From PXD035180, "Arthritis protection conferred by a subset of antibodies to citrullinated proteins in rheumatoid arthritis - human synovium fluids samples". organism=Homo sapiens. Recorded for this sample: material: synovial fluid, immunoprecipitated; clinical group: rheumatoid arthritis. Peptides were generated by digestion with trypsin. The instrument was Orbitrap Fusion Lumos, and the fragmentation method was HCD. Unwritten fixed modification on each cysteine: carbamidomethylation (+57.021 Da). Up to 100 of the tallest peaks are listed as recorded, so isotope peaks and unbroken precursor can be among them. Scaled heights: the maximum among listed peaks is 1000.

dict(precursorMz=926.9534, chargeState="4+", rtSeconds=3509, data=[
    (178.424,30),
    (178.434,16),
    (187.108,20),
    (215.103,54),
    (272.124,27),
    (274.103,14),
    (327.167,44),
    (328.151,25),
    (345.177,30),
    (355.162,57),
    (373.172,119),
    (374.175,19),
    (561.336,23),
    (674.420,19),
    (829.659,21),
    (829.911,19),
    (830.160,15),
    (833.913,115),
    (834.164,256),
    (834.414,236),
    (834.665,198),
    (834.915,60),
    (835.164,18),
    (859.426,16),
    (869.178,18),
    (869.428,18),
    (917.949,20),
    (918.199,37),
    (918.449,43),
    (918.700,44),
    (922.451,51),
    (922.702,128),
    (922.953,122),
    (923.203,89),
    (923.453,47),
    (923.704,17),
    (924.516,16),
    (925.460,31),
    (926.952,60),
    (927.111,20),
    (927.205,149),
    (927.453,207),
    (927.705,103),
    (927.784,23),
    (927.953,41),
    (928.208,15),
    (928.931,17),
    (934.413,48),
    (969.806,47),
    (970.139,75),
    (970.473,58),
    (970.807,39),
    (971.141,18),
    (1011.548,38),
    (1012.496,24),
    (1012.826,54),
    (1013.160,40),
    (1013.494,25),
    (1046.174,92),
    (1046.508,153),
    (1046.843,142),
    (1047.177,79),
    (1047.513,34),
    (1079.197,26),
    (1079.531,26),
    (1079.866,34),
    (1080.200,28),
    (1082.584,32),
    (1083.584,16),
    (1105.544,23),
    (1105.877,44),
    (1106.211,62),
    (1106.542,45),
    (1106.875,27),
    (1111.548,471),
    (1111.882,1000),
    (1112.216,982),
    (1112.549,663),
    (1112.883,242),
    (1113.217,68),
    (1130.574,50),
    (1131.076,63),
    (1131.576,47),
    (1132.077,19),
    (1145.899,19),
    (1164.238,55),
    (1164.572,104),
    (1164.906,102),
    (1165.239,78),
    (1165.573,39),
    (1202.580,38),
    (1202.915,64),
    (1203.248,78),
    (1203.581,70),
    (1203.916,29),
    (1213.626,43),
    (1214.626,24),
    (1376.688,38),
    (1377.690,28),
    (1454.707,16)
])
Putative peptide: VDGTPVTQGMETTQPSKQSNNKYMASSYLTLTAR
Conf.: 99%
PTMs: none | Monoisotopic mass: 3703.7822 Da | Precursor error: +0.6 ppm | Explained intensity: 76% | Cleavages seen: 16 of 33 | Order not shown by the fragments: G9-Q14, P15-K22, S27-Y28, T30-R34
Identified fragments:
ion	m/z
a2	187.108
b2	215.103
b3	272.124
int(DGT)	274.103
int(TQP)	327.167
a4	345.177
b4-H2O	355.162
b4	373.172
b4 iso1	374.175
y5	561.336
y6	674.420
p-H2O^4	922.451
p-NH3^4	922.702
p-NH3^4 iso1	922.953
p-NH3^4 iso2	923.203
p-NH3^4 iso3	923.453
y8	924.516
p^4	926.952
p^4 iso1	927.205
p^4 iso2	927.453
p^4 iso3	927.705
y26^3	969.806
y26^3 iso1	970.139
y26^3 iso2	970.473
y26^3 iso3	970.807
y9	1011.548
y27^3	1012.496
y27^3 iso1	1012.826
y27^3 iso2	1013.160
y27^3 iso3	1013.494
y28^3	1046.174
y28^3 iso1	1046.508
y28^3 iso2	1046.843
y28^3 iso3	1047.177
y29^3	1079.197
y29^3 iso1	1079.531
y29^3 iso2	1079.866
y29^3 iso3	1080.200
y10	1082.584
y10 iso1	1083.584
y30^3	1111.548
y30^3 iso1	1111.882
y30^3 iso2	1112.216
y30^3 iso3	1112.549
y20^2	1130.574
y20^2 iso1	1131.076
y20^2 iso2	1131.576
y20^2 iso3	1132.077
y32^3	1164.238
y32^3 iso1	1164.572
y32^3 iso2	1164.906
y32^3 iso3	1165.239
y33^3	1202.580
y33^3 iso1	1202.915
y33^3 iso2	1203.248
y33^3 iso3	1203.581
y11	1213.626
y11 iso1	1214.626
y12	1376.688
y12 iso1	1377.690